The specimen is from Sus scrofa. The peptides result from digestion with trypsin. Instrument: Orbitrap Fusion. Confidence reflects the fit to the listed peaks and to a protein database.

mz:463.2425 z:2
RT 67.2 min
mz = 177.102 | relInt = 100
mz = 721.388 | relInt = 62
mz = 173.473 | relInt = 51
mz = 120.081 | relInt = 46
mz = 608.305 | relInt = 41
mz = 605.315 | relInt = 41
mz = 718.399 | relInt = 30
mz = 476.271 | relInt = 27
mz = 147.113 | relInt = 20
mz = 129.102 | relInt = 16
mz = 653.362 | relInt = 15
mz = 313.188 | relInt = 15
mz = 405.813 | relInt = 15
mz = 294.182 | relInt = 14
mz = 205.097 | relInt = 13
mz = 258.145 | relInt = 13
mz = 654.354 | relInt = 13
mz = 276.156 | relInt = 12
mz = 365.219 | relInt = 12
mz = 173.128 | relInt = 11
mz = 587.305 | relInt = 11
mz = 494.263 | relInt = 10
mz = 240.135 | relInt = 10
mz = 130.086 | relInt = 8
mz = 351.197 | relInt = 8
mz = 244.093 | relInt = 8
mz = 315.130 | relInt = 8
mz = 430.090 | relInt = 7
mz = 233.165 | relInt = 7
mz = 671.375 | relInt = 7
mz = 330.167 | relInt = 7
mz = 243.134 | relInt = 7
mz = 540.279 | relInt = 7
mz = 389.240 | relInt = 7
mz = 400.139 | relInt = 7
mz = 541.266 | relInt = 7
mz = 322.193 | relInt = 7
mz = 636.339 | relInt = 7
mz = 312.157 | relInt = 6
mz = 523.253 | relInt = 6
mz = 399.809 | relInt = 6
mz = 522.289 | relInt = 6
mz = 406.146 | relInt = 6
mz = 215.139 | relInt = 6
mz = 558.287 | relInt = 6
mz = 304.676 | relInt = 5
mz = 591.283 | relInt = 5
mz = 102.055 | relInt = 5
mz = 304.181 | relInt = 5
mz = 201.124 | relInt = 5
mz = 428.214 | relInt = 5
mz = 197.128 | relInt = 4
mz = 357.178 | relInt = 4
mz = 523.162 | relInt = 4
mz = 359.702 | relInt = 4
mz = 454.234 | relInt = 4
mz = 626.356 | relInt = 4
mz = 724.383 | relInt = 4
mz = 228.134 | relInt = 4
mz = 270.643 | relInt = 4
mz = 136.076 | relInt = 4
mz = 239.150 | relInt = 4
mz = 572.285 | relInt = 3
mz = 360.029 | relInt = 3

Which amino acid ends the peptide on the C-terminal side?
That is lysine (K).

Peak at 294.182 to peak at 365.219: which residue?
A difference of 71.037 is observed; it matches alanine (A), residue mass 71.037.

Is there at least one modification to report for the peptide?
Negative.

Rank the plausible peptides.
GFLNEAFK
Match confidence: firm, 99%
Runners-up: none

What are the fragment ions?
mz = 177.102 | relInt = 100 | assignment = a2
mz = 721.388 | relInt = 62 | assignment = y6
mz = 173.473 | relInt = 51 | assignment = ?
mz = 120.081 | relInt = 46 | assignment = immonium F
mz = 608.305 | relInt = 41 | assignment = y5
mz = 605.315 | relInt = 41 | assignment = ?
mz = 718.399 | relInt = 30 | assignment = ?
mz = 476.271 | relInt = 27 | assignment = ?
mz = 147.113 | relInt = 20 | assignment = y1
mz = 129.102 | relInt = 16 | assignment = y1-H2O
mz = 653.362 | relInt = 15 | assignment = ?
mz = 313.188 | relInt = 15 | assignment = ?
mz = 405.813 | relInt = 15 | assignment = ?
mz = 294.182 | relInt = 14 | assignment = y2
mz = 205.097 | relInt = 13 | assignment = b2
mz = 258.145 | relInt = 13 | assignment = ?
mz = 654.354 | relInt = 13 | assignment = ?
mz = 276.156 | relInt = 12 | assignment = ?
mz = 365.219 | relInt = 12 | assignment = y3
mz = 173.128 | relInt = 11 | assignment = ?
mz = 587.305 | relInt = 11 | assignment = ?
mz = 494.263 | relInt = 10 | assignment = y4
mz = 240.135 | relInt = 10 | assignment = ?
mz = 130.086 | relInt = 8 | assignment = y1-NH3
mz = 351.197 | relInt = 8 | assignment = ?
mz = 244.093 | relInt = 8 | assignment = int NE
mz = 315.130 | relInt = 8 | assignment = int NEA
mz = 430.090 | relInt = 7 | assignment = ?
mz = 233.165 | relInt = 7 | assignment = ?
mz = 671.375 | relInt = 7 | assignment = ?
mz = 330.167 | relInt = 7 | assignment = ?
mz = 243.134 | relInt = 7 | assignment = ?
mz = 540.279 | relInt = 7 | assignment = ?
mz = 389.240 | relInt = 7 | assignment = ?
mz = 400.139 | relInt = 7 | assignment = ?
mz = 541.266 | relInt = 7 | assignment = ?
mz = 322.193 | relInt = 7 | assignment = ?
mz = 636.339 | relInt = 7 | assignment = ?
mz = 312.157 | relInt = 6 | assignment = ?
mz = 523.253 | relInt = 6 | assignment = ?
mz = 399.809 | relInt = 6 | assignment = ?
mz = 522.289 | relInt = 6 | assignment = ?
mz = 406.146 | relInt = 6 | assignment = ?
mz = 215.139 | relInt = 6 | assignment = ?
mz = 558.287 | relInt = 6 | assignment = ?
mz = 304.676 | relInt = 5 | assignment = ?
mz = 591.283 | relInt = 5 | assignment = y5-NH3
mz = 102.055 | relInt = 5 | assignment = immonium E
mz = 304.181 | relInt = 5 | assignment = ?
mz = 201.124 | relInt = 5 | assignment = ?
mz = 428.214 | relInt = 5 | assignment = int LNEA
mz = 197.128 | relInt = 4 | assignment = ?
mz = 357.178 | relInt = 4 | assignment = int LNE
mz = 523.162 | relInt = 4 | assignment = ?
mz = 359.702 | relInt = 4 | assignment = ?
mz = 454.234 | relInt = 4 | assignment = precursor-H2O^2+
mz = 626.356 | relInt = 4 | assignment = ?
mz = 724.383 | relInt = 4 | assignment = ?
mz = 228.134 | relInt = 4 | assignment = int LN
mz = 270.643 | relInt = 4 | assignment = ?
mz = 136.076 | relInt = 4 | assignment = ?
mz = 239.150 | relInt = 4 | assignment = ?
mz = 572.285 | relInt = 3 | assignment = ?
mz = 360.029 | relInt = 3 | assignment = ?
Apparently also in the isolation window: QKVDSLLESLEK/3 at m/z 463.59, with y2 276.156, y3 389.240, y4 476.271, b5 558.287, y5 605.315, b6 671.375, y6 718.399